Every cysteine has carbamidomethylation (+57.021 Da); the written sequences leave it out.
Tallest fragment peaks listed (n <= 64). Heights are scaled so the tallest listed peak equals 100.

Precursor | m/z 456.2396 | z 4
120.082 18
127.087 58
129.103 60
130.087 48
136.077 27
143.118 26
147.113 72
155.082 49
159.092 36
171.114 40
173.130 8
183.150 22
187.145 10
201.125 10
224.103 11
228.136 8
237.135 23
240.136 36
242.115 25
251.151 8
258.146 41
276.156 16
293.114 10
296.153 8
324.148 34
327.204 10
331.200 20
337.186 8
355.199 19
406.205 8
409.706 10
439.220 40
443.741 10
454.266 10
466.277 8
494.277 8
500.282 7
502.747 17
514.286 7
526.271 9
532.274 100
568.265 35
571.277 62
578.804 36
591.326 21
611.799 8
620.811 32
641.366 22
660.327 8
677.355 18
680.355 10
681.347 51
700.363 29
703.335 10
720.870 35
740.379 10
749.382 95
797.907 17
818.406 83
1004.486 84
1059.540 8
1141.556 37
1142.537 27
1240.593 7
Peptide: LGGPGSIVHWHLEYEK
P(correct): 0.99
Modified residues: none
Elemental formula: C85H124N22O23
Theoretical neutral mass: 1820.9210 Da
Matched intensity: 80%
Cleavages seen: 14 of 15
Fragment ions: internal GP-CO at 127.087, y1-H2O at 129.103, y1-NH3 at 130.087, imm Y at 136.077, a2 at 143.118, y1 at 147.113, internal GP at 155.082, imm W at 159.092, b2 at 171.114, internal SI-CO at 173.130, internal SI at 201.125, internal PGS-H2O at 224.103, b3 at 228.136, internal VH at 237.135, internal PGS at 242.115, internal HL at 251.151, y2-H2O at 258.146, y2 at 276.156, internal EY at 293.114, internal HW-CO at 296.153, internal HW at 324.148, internal PGSI at 355.199, y6(2+) at 409.706, y3 at 439.220, internal PGSIV at 454.266, y7(2+) at 502.747, y13(3+) at 532.274, y4 at 568.265, y8(2+) at 571.277, internal PGSIVH at 591.326, y9(2+) at 620.811, y10(2+) at 677.355, y5 at 681.347, y11(2+) at 720.870, y12-H2O(2+) at 740.379, y12(2+) at 749.382, y13(2+) at 797.907, y6 at 818.406, y7 at 1004.486, y8 at 1141.556

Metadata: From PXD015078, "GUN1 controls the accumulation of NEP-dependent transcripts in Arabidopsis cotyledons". Origin (species): Arabidopsis thaliana. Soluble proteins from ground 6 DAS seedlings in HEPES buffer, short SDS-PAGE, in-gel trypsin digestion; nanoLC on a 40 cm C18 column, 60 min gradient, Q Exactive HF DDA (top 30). The sample: strain: Col-0; genotype: wild type; material: seedlings (cotyledons); treatment: none (no lincomycin); time: 6 days after sowing; extract: soluble protein fraction. For digestion, trypsin was used.